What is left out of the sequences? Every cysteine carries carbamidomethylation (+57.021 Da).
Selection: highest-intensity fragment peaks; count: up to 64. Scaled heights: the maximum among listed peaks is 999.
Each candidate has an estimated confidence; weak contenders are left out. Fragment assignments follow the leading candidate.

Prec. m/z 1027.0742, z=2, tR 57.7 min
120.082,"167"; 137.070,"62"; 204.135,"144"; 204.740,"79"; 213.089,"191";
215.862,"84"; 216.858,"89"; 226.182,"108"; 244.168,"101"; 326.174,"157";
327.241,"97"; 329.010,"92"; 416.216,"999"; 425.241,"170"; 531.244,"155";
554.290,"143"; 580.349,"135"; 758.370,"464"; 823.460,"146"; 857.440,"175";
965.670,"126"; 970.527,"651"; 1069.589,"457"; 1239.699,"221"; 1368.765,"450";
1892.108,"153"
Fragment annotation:
120.08 immonium F
204.14 y2
213.09 PD internal
326.17 PDL internal
416.22 y4
425.24 PDLV internal
531.24 y5
758.37 y7
857.44 y8
970.53 y9
1069.59 y10
1239.70 y12
Rank 1: IFPDLVEGLVLVNIDPN(deam)GK (good, 90%)
Bonds covered: 8 of 18
Order not shown by the fragments: I1-E7, G8-L9, N13-I14, P16-N17, G18-K19

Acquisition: The sample material stems from Homo sapiens. The fragments were produced by HCD.